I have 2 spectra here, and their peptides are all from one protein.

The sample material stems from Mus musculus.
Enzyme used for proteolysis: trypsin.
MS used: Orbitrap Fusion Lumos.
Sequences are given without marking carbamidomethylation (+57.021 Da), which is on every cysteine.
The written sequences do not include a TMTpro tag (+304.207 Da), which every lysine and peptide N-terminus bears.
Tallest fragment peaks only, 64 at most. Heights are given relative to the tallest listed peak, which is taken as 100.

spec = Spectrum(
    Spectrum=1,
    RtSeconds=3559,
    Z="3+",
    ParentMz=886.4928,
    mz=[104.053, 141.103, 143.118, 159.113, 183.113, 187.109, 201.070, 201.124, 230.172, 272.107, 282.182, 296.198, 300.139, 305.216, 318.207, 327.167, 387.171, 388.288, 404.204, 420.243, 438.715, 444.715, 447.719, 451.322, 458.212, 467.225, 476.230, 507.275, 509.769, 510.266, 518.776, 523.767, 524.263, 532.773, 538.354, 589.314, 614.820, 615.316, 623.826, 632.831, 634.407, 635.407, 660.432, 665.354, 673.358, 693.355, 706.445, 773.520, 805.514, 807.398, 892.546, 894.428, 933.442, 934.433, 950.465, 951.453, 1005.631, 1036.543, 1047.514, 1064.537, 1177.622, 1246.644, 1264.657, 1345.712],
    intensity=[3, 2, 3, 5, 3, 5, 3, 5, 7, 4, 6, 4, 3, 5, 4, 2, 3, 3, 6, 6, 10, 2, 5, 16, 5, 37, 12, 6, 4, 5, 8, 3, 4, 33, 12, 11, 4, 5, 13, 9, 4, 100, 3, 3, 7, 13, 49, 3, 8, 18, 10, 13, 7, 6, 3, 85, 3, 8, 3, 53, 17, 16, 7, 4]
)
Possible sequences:
- DSWNSGIISVMSALSVAPSK | 99%
Marked peaks: 104.053 = immonium M | 159.113 = int(SV-CO) | 183.113 = int(IS-H2O) | 187.109 = int(SV) | 201.124 = int(IS) | 305.216 = tag ion | 318.207 = y3++ | 420.243 = b1 | 451.322 = y1 | 507.275 = b2 | 538.354 = y2 | 635.407 = y3 | 665.354 = a3 | 693.355 = b3 | 706.445 = y4 | 805.514 = y5 | 807.398 = b4 | 892.546 = y6 | 894.428 = b5 | 933.442 = b6-H2O | 934.433 = b6-NH3 | 951.453 = b6 | 1005.631 = y7 | 1036.543 = a7 | 1047.514 = b7-NH3 | 1064.537 = b7 | 1177.622 = b8 | 1246.644 = b9-H2O | 1264.657 = b9 | 1345.712 = b10-H2O

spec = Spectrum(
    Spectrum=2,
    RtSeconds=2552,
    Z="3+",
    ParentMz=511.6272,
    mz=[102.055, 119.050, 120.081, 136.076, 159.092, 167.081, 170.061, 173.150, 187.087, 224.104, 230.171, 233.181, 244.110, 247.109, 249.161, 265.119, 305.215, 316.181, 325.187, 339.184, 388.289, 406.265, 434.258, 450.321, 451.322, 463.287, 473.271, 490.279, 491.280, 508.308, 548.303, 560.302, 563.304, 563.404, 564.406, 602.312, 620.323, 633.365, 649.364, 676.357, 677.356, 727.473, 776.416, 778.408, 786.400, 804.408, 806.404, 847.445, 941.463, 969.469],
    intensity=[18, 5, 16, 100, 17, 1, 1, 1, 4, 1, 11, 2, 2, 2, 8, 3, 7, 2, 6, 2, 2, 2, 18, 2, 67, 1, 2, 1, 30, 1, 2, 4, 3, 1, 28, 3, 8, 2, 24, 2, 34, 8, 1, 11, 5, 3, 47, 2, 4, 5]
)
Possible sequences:
- EGWEYLK | 99%
Marked peaks: 102.055 = immonium E | 136.076 = immonium Y | 159.092 = immonium W | 244.110 = int(GW) | 305.215 = tag ion | 406.265 = a1 | 434.258 = b1 | 451.322 = y1 | 463.287 = a2 | 473.271 = b2-H2O | 491.280 = b2 | 564.406 = y2 | 649.364 = a3 | 677.356 = b3 | 727.473 = y3 | 778.408 = a4 | 806.404 = b4 | 969.469 = b5

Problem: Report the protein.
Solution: MICOS complex subunit MIC13 (Micos13, Q8R404).

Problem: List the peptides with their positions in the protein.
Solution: DSWNSGIISVMSALSVAPSK (83-102), EGWEYLK (109-115).

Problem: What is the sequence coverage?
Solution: 27/119 residues (23%).